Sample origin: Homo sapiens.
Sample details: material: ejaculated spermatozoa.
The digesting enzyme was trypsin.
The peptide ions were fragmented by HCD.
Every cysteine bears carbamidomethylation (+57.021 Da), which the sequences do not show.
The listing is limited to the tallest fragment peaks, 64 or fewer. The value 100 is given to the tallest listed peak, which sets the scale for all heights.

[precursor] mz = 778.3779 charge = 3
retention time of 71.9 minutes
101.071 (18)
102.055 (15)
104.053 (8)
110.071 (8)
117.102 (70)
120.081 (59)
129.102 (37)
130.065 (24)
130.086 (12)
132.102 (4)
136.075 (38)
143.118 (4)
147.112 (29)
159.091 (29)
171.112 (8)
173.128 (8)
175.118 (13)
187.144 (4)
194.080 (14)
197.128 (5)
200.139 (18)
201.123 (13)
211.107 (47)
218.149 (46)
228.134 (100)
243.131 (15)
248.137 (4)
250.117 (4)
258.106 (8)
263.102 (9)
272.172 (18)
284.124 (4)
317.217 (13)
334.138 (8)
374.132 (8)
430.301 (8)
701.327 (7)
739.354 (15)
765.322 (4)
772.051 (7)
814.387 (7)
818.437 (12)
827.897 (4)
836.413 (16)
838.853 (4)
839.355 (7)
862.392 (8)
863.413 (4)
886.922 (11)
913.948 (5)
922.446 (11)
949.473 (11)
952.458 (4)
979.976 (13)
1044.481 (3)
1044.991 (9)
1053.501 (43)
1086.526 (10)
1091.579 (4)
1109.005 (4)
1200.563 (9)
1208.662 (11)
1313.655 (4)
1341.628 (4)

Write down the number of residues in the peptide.
A total of 20 residues.

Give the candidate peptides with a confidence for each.
VQFDATTEQLNHMMQELVAK
Certainty: 0.99

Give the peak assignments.
- 147.112: y1
- 218.149: y2
- 317.217: y3
- 430.301: y4
- 818.437: y7
- 949.473: y8
- 1086.526: y9
- 1200.563: y10
- 1313.655: y11
- 836.413: y14(2+)
- 886.922: y15(2+)
- 922.446: y16(2+)
- 979.976: y17(2+)
- 1053.501: y18(2+)
- 228.134: b2
- 129.102: y1-H2O
- 130.086: y1-NH3
- 201.123: y2-NH3
- 827.897: y14-NH3(2+)
- 913.948: y16-NH3(2+)
- 1044.481: y18-H2O(2+)
- 1044.991: y18-NH3(2+)
- 1109.005: y19-NH3(2+)
- 211.107: b2-NH3
- 200.139: a2
- 143.118: VA-CO internal
- 171.112: VA internal
- 243.131: EL internal
- 258.106: EQ internal
- 263.102: FD internal
- 334.138: FDA internal
- 101.071: imm(Q)
- 102.055: imm(E)
- 104.053: imm(M)
- 110.071: imm(H)
- 120.081: imm(F)

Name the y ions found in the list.
y1, y2, y3, y4, y7, y8, y9, y10, y11, y14, y15, y16, y17 and y18.

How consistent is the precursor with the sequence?
The calculated m/z is 778.3803, so the error is -3.1 ppm.

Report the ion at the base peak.
m/z 228.134 is labelled b2, which refers to the first 2 residues (VQ), charge 1+.

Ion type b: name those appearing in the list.
b2.